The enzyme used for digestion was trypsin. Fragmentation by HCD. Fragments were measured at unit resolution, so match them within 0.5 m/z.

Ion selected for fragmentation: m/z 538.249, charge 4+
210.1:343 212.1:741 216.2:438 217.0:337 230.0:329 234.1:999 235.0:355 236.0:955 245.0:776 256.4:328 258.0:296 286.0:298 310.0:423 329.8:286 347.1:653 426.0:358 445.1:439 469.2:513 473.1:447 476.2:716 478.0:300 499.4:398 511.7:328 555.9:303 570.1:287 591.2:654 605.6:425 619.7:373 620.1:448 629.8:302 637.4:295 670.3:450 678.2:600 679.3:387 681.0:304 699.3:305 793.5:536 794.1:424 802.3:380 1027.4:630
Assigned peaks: b2-H2O 212.1, y2 234.1, b6^2 329.8, y3 347.1, b4 445.1, y4 476.2, y5 591.2, y6 678.2
Possible peptides:
- KTSQLTDHSEETN[Deamidated]SDELSK (highly likely)
Modifications: deamidation on N13; Chemical formula: C86H140N24O40; Calculated mass: 2148.9659 Da; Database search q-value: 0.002; Precursor neutral mass: 2148.967 Da